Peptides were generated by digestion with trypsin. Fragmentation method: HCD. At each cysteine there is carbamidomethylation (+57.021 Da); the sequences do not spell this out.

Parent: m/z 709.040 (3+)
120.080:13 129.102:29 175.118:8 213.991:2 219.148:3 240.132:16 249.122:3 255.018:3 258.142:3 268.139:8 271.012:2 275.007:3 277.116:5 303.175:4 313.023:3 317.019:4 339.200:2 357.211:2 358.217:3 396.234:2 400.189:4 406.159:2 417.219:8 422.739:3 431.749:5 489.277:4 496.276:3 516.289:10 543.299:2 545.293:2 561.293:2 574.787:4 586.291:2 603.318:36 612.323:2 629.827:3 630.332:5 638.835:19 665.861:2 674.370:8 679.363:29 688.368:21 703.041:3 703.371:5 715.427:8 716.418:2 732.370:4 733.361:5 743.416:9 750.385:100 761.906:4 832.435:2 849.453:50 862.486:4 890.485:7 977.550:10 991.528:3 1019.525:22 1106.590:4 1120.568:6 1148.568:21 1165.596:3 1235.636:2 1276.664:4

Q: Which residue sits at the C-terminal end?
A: Arginine, symbol R.

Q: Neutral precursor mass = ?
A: Take the m/z, subtract 1.00728, multiply what remains by 3, and you get 2124.098 Da.

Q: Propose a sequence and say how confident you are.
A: {"[-17.0265]-QRKFSIFEEKVFSVNGAR": "99%"}

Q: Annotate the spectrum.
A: {"120.08": "Imm-F", "175.12": "y1", "240.13": "internal EK-H2O", "249.12": "internal FE-CO", "258.14": "internal EK", "268.14": "b2", "277.12": "internal FE", "303.18": "y3", "339.20": "internal EKV-H2O", "357.21": "internal EKV", "396.23": "b3", "400.19": "y4-NH3", "406.16": "internal FEE", "417.22": "y4", "489.28": "y9 2+", "516.29": "y5", "543.30": "b4", "574.79": "b9 2+", "586.29": "y6-NH3", "603.32": "y6", "612.32": "b5-H2O", "629.83": "b10-H2O 2+", "630.33": "b5", "638.84": "b10 2+", "679.36": "b11-H2O 2+", "688.37": "b11 2+", "703.04": "parent-H2O 3+", "703.37": "parent-NH3 3+", "732.37": "y7-H2O", "733.36": "y7-NH3", "743.42": "b6", "750.39": "y7", "761.91": "b12 2+", "832.44": "y8-NH3", "849.45": "y8", "862.49": "a7", "890.49": "b7", "977.55": "y9", "991.53": "a8", "1019.53": "b8", "1106.59": "y10", "1120.57": "a9", "1148.57": "b9", "1235.64": "y11", "1276.66": "b10"}

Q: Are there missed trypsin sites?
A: Yes, 3; the enzyme did not cut after R2, K3 and K10.

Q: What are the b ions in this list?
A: b2, b3, b4, b5, b6, b7, b8, b9, b10, b11 and b12.